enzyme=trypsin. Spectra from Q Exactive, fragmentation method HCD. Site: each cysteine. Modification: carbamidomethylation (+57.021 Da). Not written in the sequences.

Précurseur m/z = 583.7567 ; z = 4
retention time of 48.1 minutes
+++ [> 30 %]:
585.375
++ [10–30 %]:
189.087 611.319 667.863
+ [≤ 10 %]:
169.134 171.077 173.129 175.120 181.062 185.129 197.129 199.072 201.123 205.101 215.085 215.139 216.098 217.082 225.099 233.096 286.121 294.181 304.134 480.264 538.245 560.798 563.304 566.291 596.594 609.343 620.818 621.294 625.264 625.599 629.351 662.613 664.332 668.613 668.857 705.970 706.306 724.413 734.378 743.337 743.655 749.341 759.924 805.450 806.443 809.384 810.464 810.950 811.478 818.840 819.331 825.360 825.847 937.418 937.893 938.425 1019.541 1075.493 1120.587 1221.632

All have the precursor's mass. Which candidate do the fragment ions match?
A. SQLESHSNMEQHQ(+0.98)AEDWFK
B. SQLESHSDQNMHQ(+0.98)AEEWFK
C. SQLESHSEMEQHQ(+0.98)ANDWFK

B, sequence SQLESHSDQNMHQ(+0.98)AEEWFK. Ion matches (b and y): 9 for A, 13 for B and 9 for C.

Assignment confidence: very high, 98%
Fragment assignments: 216.098 [b2+] | 294.181 [y2+] | 706.306 [y17+++] | 809.384 [y6+] | 625.599 [y15+++] | 825.847 [y13++] | 938.425 [y7+] | 199.072 [b2-NH3+] | 480.264 [y3+] | 937.893 [y15++] | 538.245 [y8++] | 668.613 [y16+++] | 1075.493 [y8+] | 596.594 [y14+++]